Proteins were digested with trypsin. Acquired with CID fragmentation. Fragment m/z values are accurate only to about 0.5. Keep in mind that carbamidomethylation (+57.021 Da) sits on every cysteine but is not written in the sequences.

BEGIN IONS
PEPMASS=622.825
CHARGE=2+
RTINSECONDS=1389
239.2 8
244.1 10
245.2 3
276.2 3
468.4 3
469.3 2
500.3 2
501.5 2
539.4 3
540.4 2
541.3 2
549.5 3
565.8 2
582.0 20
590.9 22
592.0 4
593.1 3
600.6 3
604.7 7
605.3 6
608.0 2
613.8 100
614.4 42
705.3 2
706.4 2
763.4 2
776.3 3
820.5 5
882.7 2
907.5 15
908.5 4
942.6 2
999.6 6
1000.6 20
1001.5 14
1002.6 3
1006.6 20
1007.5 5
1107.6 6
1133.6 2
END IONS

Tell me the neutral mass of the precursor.
Subtract 1.00728 from the m/z and multiply the result by 2: 1243.635 Da.

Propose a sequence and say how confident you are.
HTVSGGSLLM(+15.99)AR (firm)

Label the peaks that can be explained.
parent-H2O^2 at 613.8, y10 at 1006.6, y9 at 907.5, b2 at 239.2, b10 at 999.6, y11 at 1107.6, y8 at 820.5, y10 isotope at 1007.5, y9 isotope at 908.5, b6 at 539.4, y7 at 763.4